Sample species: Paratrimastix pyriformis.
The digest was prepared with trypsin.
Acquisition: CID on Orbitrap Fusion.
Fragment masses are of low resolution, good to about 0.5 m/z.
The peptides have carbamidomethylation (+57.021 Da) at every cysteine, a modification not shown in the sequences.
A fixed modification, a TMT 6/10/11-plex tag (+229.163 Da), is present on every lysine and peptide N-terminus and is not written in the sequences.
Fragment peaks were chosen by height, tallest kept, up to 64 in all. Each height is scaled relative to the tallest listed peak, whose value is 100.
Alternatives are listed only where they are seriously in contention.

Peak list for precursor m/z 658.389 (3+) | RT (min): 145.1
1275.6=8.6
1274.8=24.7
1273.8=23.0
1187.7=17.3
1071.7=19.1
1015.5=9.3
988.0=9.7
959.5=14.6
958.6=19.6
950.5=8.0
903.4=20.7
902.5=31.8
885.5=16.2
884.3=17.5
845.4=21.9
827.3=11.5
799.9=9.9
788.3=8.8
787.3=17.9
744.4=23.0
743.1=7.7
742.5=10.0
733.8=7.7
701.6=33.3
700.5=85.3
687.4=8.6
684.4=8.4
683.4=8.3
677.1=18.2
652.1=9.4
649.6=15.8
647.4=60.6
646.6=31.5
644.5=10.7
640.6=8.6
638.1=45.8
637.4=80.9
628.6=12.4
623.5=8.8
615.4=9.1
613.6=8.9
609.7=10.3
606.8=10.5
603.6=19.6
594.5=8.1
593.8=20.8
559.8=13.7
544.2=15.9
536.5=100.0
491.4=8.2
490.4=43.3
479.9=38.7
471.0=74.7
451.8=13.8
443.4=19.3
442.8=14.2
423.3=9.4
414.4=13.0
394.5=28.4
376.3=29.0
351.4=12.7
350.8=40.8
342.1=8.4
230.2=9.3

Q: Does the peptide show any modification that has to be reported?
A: No reportable modification.

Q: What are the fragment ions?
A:
376.3: y1
490.4: y2
603.6: y3
700.5: y4
350.8: y4^2+
394.5: y5^2+
902.5: y6
451.8: y6^2+
1015.5: y7
615.4: y9^2+
744.4: b4
845.4: b5
958.6: b6
479.9: b6^2+
1071.7: b7
536.5: b7^2+
593.8: b8^2+
1273.8: b9
637.4: b9^2+
742.5: b11^2+
683.4: y4-NH3
471.0: b6-H2O^2+
628.6: b9-H2O^2+
677.1: b10-H2O^2+
491.4: y2 isotope
701.6: y4 isotope
903.4: y6 isotope
959.5: b6 isotope

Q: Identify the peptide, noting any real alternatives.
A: QCLLTLLDSPLNK (prob. 99%)

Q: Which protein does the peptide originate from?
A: Ribosomal RNA small subunit methyltransferase NEP1 (PAPYR_2364, A0ABQ8UUT8), residues 72 to 84.

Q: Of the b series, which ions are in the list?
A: b4, b5, b6, b7, b8, b9 and b11.